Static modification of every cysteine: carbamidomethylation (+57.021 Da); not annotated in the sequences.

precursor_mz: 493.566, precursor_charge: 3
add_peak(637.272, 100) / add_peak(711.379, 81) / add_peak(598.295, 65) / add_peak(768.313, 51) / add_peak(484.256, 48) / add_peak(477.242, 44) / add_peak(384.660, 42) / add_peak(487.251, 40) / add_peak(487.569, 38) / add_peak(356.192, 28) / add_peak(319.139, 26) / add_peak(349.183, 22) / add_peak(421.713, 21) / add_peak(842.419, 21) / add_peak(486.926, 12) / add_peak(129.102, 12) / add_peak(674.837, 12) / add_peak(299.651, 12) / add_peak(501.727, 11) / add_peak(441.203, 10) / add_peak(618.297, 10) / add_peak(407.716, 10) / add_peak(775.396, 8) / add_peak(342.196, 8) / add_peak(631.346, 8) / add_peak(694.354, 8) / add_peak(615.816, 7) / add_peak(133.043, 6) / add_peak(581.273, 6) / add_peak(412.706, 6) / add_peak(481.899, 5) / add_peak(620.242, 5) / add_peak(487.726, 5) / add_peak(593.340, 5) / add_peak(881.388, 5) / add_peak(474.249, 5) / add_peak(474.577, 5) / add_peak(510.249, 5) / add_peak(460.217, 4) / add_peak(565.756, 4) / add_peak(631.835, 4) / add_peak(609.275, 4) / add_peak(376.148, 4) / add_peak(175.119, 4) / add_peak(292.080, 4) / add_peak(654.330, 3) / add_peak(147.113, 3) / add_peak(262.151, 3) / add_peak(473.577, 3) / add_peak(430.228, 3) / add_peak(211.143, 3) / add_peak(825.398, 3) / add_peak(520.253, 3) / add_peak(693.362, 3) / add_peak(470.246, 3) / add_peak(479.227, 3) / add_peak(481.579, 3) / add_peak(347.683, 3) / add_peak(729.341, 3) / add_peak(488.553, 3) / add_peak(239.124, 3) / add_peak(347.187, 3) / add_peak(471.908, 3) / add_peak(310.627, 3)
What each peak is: {"y5+": 637.272, "b6+": 711.379, "b5+": 598.295, "y6+": 768.313, "y4+": 477.242, "y6++": 384.660, "b6++": 356.192, "y5++": 319.139, "y3+": 349.183, "b7++": 421.713, "b7+": 842.419, "b5++": 299.651, "b8++": 501.727, "y7++": 441.203, "b6-NH3+": 694.354, "imm(C(cam))": 133.043, "b5-NH3+": 581.273, "b7-H2O++": 412.706, "y5-NH3+": 620.242, "y4-NH3+": 460.217, "b9++": 565.756, "b10++": 609.275, "y6-NH3++": 376.148, "y1+": 175.119, "int(MC)": 292.080, "y2+": 262.151, "b7-NH3+": 825.398, "b6-H2O+": 693.362, "b6-NH3++": 347.683, "y4++": 239.124, "b6-H2O++": 347.187, "y5-NH3++": 310.627}
Candidates:
- QRSPEIMCQSSR	99%
Monoisotopic mass: 1477.6766 Da
Matched intensity: 68%

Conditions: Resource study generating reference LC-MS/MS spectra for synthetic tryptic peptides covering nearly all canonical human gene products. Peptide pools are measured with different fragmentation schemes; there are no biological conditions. The sample: run type: standard. How were the ions fragmented? By HCD. Origin: chemical peptide synthesis.